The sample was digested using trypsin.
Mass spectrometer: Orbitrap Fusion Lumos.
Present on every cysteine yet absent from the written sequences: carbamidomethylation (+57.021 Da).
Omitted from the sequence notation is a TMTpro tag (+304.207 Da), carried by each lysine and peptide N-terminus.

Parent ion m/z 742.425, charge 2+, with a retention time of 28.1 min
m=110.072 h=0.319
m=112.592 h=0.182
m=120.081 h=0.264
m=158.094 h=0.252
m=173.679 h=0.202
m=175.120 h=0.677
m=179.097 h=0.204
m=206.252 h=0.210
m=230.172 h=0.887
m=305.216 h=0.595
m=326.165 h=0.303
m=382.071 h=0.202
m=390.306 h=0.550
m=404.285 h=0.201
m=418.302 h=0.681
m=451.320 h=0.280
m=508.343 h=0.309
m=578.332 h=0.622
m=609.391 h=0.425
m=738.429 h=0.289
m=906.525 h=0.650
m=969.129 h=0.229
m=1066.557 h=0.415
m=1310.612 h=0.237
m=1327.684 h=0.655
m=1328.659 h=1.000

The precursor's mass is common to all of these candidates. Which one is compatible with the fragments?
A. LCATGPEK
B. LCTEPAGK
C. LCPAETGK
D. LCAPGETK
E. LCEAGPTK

C fits best. The counts of b and y ions that match are 5 for A, 6 for B, 8 for C, 6 for D and 5 for E.

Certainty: 99%
Ions assigned:
305.216 → whole tag
390.306 → a1
418.302 → b1
451.320 → y1
508.343 → y2
578.332 → b2
609.391 → y3
738.429 → y4
906.525 → y6
1066.557 → y7